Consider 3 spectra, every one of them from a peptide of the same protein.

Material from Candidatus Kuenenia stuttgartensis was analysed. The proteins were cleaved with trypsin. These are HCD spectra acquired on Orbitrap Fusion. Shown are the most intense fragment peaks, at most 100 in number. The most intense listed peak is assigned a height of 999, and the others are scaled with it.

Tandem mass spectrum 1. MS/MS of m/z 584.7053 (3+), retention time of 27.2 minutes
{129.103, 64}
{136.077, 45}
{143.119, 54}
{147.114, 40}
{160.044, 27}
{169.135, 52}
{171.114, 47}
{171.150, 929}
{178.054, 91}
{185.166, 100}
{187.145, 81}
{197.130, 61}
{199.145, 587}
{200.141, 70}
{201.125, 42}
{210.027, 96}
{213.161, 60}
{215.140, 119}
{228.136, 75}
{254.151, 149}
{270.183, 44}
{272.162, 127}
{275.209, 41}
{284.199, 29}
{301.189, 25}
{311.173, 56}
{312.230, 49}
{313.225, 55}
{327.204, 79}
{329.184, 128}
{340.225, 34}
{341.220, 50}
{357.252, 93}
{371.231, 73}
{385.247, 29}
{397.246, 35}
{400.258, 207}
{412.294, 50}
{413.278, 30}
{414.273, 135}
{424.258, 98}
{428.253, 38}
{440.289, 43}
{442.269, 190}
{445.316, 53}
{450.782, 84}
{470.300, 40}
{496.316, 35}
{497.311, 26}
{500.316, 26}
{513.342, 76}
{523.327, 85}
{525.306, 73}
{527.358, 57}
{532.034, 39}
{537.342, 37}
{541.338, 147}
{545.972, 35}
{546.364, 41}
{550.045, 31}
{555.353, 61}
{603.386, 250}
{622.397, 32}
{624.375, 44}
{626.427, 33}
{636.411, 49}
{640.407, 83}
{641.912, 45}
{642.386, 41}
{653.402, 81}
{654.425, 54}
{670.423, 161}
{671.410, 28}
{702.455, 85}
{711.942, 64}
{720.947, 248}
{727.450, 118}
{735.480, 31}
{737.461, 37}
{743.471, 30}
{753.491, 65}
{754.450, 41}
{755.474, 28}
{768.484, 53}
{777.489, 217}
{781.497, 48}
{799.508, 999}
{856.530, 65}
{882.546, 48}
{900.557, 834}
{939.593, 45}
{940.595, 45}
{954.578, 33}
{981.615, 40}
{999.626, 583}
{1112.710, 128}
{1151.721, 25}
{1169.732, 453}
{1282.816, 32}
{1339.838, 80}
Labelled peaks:
y1 147.114
y2 275.209
y4 445.316
y5 546.364
y6 603.386
y7 702.455
y8 799.508
y8++ 400.258
y9 900.557
y9++ 450.782
y10 999.626
y10++ 500.316
y11 1112.710
y12 1169.732
y13 1282.816
y13++ 641.912
y14 1339.838
y14++ 670.423
y15++ 720.947
y16++ 777.489
b2 199.145
b3 312.230
b4 413.278
b5 470.300
b7 640.407
b8 753.491
y1-H2O 129.103
y8-H2O 781.497
y9-H2O 882.546
y9-NH3++ 442.269
y10-H2O 981.615
y12-H2O 1151.721
y15-H2O++ 711.942
y16-H2O++ 768.484
b7-H2O 622.397
b8-H2O 735.480
a2 171.150
int. GL-CO 143.119
int. PV-CO 169.135
int. GL 171.114
int. VI-CO 185.166
int. IT-CO 187.145
int. PV 197.130
int. VT 201.125
int. VI 213.161
int. IT 215.140
int. GLG 228.136
int. PVG 254.151
int. GLV 270.183
int. ITG 272.162
int. LGL 284.199
int. TGLG 329.184
int. GLGL 341.220
int. VITG 371.231
int. ITGL 385.247
int. VTPV 397.246
int. PVGTGL 525.306
Putative IDs:
1) VVITGLGLVTPVGTGLKK (0.99)

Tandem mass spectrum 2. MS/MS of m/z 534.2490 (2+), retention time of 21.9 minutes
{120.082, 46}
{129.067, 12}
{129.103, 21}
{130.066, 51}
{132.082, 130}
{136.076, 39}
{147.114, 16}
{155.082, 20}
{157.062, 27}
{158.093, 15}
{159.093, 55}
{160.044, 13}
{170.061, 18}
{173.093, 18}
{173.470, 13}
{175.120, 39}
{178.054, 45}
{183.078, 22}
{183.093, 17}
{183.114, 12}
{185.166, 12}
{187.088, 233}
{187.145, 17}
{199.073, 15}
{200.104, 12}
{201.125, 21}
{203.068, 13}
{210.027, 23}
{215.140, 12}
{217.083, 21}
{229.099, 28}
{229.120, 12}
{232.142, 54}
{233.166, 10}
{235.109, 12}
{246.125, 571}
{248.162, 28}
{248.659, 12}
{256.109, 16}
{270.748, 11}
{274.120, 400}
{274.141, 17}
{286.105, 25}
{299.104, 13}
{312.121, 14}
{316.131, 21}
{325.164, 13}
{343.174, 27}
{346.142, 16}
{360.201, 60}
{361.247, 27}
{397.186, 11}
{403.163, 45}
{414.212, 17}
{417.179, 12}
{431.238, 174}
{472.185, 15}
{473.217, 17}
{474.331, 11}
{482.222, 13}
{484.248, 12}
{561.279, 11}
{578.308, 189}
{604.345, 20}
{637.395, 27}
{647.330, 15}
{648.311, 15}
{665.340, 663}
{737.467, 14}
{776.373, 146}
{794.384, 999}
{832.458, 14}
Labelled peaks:
y1 175.120
y2 232.142
y3 360.201
y4 431.238
y5 578.308
y6 665.340
y7 794.384
b2 274.120
b3 403.163
y1-NH3 158.093
y3-NH3 343.174
y4-NH3 414.212
y5-NH3 561.279
y6-H2O 647.330
y6-NH3 648.311
y7-H2O 776.373
y8-NH3++ 482.222
b2-H2O 256.109
b4-H2O 472.185
a2 246.125
int. ES-H2O 199.073
int. AQ 200.104
int. ES 217.083
int. SF 235.109
int. WE 316.131
F immonium 120.082
W immonium 159.093
Putative IDs:
1) SWESFAQGR (0.99)

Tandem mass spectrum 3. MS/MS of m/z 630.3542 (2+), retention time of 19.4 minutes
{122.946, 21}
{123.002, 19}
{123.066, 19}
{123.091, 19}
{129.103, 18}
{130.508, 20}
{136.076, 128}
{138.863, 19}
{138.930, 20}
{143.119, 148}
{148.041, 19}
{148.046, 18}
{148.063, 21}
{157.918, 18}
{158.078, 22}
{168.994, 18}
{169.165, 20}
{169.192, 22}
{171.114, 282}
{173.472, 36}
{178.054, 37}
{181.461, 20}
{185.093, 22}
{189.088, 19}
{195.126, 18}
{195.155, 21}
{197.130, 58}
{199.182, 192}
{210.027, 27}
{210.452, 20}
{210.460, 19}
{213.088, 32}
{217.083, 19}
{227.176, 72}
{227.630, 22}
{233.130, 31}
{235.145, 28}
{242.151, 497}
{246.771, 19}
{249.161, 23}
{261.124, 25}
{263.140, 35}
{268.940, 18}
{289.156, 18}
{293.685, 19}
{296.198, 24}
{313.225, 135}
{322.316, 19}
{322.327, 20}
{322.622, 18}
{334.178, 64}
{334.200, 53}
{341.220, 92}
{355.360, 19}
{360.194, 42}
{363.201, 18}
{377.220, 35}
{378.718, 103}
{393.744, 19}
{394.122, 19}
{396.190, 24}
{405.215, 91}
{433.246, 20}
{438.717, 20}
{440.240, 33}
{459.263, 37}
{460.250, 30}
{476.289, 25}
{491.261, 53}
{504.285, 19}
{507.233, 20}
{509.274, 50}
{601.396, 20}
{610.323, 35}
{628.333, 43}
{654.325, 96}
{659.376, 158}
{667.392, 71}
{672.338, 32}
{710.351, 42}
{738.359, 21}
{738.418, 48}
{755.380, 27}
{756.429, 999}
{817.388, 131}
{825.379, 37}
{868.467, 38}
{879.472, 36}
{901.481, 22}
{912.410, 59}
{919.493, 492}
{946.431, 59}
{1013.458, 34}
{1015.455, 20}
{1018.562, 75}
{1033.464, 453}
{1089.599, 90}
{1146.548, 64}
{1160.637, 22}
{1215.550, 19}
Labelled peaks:
y6 659.376
y7 756.429
y7++ 378.718
y8 919.493
y8++ 460.250
y9 1018.562
y10 1089.599
y11 1160.637
b2 171.114
b3 242.151
b4 341.220
b5 504.285
y1-H2O 129.103
y7-H2O 738.418
y8-H2O 901.481
a2 143.119
a4 313.225
a5 476.289
int. YP-CO 233.130
int. VY-CO 235.145
int. YP 261.124
int. VY 263.140
int. AVY 334.178
int. VYP 360.194
int. PPNS 396.190
int. AAVY 405.215
int. PPNSI 509.274
int. PPNSIT 610.323
Y immonium 136.076
Putative IDs:
1) VAAVYPPNSITK (0.99)

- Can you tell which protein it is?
  3-oxoacyl-(Acyl-carrier-protein) synthase, KASII (fabF_4, A0A2C9CK76, Kuenenia stuttgartiensis).

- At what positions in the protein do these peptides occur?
  VVITGLGLVTPVGTGLKK (4-21), SWESFAQGR (22-30), VAAVYPPNSITK (131-142).

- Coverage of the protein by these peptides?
  The coverage comes to 39 of 403 residues, or 10%.